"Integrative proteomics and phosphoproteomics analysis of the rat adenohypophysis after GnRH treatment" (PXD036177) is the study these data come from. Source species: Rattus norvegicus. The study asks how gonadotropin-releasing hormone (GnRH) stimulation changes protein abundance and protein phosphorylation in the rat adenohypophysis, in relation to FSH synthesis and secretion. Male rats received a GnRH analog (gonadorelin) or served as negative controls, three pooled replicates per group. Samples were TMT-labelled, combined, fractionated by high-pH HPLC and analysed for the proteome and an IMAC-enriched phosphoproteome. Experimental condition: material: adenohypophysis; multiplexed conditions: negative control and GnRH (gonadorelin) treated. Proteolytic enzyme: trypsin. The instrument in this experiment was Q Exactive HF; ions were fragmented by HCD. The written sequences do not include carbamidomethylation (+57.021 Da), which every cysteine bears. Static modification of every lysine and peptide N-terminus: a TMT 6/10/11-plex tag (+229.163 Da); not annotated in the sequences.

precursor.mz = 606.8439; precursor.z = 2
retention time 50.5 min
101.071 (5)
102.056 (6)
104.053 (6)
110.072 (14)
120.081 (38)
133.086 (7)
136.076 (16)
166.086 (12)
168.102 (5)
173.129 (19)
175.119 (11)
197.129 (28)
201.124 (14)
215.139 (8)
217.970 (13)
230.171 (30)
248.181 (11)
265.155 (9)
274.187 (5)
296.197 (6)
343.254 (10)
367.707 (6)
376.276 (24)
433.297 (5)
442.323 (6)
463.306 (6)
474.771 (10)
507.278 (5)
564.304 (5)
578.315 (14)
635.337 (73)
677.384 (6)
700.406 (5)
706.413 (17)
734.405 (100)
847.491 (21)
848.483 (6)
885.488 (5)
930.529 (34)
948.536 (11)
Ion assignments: 734.405 [b6] | 635.337 [b5] | 120.081 [imm(F)] | 930.529 [b8-H2O] | 230.171 [whole tag] | 197.129 [internal-IT-H2O] | 847.491 [b7] | 173.129 [internal-TV-CO] | 706.413 [y7] | 136.076 [imm(Y)] | 578.315 [b4] | 201.124 [internal-TV] | 166.086 [y1] | 948.536 [b8] | 265.155 [y2] | 215.139 [internal-IT] | 507.278 [b3]
Proposed peptide: GYGAGVITVF (confidence 99%)
Mods: only the fixed ones
Calculated mass: 1211.6753 Da
Bond coverage: 7 of 9
Protein: ADP-ribosylhydrolase ARH3 (Adprs, F7FP45)
Protein positions: 121-130
Neutral mass: 1211.673 Da
Stretches of unproven order: G1-G3